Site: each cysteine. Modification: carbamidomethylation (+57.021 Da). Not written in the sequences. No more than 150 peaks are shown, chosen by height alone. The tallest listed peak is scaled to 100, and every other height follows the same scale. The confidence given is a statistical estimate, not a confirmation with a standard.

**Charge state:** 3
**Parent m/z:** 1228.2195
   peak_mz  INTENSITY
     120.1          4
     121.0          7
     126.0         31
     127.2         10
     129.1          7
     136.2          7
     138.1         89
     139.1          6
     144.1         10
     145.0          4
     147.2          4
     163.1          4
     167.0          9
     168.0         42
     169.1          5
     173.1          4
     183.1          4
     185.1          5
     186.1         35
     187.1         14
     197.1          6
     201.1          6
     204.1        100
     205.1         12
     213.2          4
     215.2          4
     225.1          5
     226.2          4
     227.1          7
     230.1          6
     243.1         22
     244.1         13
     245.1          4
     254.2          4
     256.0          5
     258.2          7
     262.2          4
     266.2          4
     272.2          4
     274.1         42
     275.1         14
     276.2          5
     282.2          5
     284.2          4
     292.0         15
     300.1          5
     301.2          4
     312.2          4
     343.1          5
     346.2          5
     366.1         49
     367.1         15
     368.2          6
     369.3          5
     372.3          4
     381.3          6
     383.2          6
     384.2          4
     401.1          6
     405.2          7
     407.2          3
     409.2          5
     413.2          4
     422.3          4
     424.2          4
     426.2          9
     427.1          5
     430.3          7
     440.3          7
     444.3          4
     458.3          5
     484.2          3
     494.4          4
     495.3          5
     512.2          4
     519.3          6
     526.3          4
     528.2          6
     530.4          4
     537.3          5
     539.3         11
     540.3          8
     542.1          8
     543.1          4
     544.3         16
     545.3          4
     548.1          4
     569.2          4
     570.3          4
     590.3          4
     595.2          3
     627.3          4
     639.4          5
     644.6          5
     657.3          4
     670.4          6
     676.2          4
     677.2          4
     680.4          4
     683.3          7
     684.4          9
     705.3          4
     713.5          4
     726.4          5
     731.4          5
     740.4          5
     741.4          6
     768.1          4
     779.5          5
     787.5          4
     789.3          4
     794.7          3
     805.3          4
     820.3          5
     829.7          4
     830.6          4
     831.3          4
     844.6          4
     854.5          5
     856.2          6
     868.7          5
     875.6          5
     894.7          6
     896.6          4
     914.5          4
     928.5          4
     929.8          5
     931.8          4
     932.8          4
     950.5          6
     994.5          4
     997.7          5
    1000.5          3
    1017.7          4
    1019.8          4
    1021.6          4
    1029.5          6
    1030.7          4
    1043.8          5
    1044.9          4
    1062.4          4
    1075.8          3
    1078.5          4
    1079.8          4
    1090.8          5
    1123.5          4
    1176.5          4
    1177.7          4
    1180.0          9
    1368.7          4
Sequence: none found
Observed mass: 3681.637 Da

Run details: Source organism: Homo sapiens. The sample: material: fresh frozen brain tissue; clinical group: normal brain. Acquisition was done on Orbitrap Fusion Lumos. Fragment masses are of low resolution, good to about 0.5 m/z.